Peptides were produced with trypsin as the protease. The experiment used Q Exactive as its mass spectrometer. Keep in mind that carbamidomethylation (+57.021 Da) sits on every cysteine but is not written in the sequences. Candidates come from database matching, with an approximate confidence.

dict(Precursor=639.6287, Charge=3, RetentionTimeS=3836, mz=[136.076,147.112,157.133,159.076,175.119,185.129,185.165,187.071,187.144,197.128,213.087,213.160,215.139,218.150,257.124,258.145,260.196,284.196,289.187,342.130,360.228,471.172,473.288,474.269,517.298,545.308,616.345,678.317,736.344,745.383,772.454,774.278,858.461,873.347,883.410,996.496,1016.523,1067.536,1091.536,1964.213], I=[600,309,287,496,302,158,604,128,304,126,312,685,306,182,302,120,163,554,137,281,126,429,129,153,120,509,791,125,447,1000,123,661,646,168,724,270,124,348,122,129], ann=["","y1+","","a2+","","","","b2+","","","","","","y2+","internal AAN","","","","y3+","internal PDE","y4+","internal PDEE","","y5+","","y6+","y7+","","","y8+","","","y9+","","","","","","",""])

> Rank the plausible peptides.
DAPDEETSDVLEAANAAAK [99%]

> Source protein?
K Homology domain-containing protein (PANT1444_LOCUS6999, A0A7S0EE98), residues 20 to 38.

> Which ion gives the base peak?
The peak at m/z 745.383 comes from y8+, that is, the last 8 residues (EAANAAAK), charge 1+.

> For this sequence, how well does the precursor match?
The calculated m/z equals 639.6288; accordingly, the error equals -0.2 ppm.

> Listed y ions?
y1, y2, y3, y4, y5, y6, y7, y8 and y9.